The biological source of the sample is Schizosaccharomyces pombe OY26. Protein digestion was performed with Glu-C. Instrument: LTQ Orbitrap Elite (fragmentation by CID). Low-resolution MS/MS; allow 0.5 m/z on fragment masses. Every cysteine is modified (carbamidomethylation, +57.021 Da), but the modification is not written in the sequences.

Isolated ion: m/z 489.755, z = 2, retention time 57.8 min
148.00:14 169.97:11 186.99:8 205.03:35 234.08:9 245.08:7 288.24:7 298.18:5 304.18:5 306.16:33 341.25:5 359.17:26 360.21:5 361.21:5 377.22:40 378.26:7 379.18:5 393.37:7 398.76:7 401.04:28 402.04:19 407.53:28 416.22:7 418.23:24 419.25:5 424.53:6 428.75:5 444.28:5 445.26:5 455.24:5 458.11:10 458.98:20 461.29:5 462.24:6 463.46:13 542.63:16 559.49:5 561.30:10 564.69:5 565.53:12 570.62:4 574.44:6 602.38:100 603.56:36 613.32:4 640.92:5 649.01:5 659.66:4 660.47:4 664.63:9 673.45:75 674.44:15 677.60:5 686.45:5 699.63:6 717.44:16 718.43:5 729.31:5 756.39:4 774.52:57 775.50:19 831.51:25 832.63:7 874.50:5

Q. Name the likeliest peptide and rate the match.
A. NFRALATGE
Reliability: secure, 99%

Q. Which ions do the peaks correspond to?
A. {"148.00": "y1", "205.03": "y2", "234.08": "a2", "288.24": "y3-H2O", "306.16": "y3", "359.17": "y4-H2O or y7++", "377.22": "y4", "378.26": "y4 isotope", "418.23": "b3", "419.25": "b3 isotope", "461.29": "a4", "561.30": "y6", "602.38": "b5", "603.56": "b5 isotope", "673.45": "b6", "674.44": "b6 isotope", "717.44": "y7", "718.43": "y7 isotope", "756.39": "b7-H2O", "774.52": "b7", "775.50": "b7 isotope", "831.51": "b8", "832.63": "b8 isotope"}

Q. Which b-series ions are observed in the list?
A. b3, b5, b6, b7 and b8.

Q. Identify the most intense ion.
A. The identity of the m/z 602.38 peak is b5: the first 5 residues (NFRAL), charge 1+.

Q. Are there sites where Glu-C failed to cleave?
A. No site was missed.